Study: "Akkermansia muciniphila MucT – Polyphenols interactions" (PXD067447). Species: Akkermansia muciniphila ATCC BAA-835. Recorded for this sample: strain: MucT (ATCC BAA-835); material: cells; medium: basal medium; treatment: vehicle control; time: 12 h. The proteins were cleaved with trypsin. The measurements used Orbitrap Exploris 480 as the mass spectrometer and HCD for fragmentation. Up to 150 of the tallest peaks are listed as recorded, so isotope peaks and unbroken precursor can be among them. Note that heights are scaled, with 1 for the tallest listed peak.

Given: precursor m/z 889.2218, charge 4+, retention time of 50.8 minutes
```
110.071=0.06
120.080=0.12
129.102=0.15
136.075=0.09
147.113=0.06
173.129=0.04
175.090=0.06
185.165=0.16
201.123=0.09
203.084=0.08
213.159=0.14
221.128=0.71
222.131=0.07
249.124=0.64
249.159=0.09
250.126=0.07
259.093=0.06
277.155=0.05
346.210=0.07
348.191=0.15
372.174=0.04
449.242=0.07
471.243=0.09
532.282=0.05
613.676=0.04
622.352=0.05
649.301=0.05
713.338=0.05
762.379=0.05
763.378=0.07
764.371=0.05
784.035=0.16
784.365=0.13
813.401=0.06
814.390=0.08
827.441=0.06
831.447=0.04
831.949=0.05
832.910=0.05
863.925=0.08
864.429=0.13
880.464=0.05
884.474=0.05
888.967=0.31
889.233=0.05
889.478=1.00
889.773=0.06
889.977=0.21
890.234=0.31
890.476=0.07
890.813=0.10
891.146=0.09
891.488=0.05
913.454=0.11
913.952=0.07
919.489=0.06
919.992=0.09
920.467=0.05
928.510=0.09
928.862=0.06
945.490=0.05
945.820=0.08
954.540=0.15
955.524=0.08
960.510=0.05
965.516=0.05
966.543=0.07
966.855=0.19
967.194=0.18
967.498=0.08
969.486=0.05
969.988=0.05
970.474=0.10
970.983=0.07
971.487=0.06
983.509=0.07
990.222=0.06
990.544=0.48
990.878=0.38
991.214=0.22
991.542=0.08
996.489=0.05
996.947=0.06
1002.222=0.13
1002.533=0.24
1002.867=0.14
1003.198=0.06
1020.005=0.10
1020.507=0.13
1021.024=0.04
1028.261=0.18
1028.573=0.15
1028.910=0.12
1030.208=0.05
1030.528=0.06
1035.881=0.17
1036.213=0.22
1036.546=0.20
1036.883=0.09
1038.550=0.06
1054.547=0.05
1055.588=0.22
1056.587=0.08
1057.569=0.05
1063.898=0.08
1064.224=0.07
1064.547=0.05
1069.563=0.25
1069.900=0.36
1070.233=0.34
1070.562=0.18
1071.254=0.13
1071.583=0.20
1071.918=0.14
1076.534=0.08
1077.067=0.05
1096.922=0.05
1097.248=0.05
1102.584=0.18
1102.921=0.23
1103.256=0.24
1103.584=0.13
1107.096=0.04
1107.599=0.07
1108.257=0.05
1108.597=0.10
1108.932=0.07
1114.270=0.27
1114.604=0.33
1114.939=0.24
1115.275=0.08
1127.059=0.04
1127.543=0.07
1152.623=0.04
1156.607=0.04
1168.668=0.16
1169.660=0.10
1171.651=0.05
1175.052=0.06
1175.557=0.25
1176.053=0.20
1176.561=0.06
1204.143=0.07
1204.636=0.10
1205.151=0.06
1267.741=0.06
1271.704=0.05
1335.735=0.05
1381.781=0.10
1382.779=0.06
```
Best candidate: TFVTTGLQDAIGHHFGYEVVNVLTGFKYIAQK 0.99
Modified residues: none | Calculated mass: 3552.8405 Da | Error: +4.9 ppm | Backbone bonds with an ion: 16 of 31 | Protein: Phosphoglucomutase/phosphomannomutase alpha/beta/alpha domain I (Amuc_0155, B2ULV5) | Residues: 405-436 | Protein's organism: Akkermansia muciniphila | Residues the ladder does not order: T1-F2, T5-L7, Q8-I11, G12-H13, G16-V20, G25-K27, Y28-I29, A30-Q31
Ions assigned:
147.113 y1+
346.210 y3+
622.352 y5+
954.540 y8+
1055.588 y9+
1168.668 y10+
1267.741 y11+
1381.781 y12+
1038.550 y18++
1107.096 y19++
1204.143 y21++
945.490 y25+++
1035.881 y28+++
1069.563 y29+++
1102.584 y30+++
249.124 b2+
348.191 b3+
449.242 b4+
813.401 b15++
129.102 y1-H2O+
532.282 b5-H2O+
832.910 b16-H2O++
221.128 a2+
110.071 imm. H
120.080 imm. F
136.075 imm. Y
222.131 a2+ iso1
250.126 b2+ iso1
945.820 y25+++ iso1
1036.213 y28+++ iso1
1036.546 y28+++ iso2
1036.883 y28+++ iso3
1056.587 y9+ iso1
1069.900 y29+++ iso1
1070.233 y29+++ iso2
1070.562 y29+++ iso3
1102.921 y30+++ iso1
1103.256 y30+++ iso2
1103.584 y30+++ iso3
1107.599 y19++ iso1
1204.636 y21++ iso1
1382.779 y12+ iso1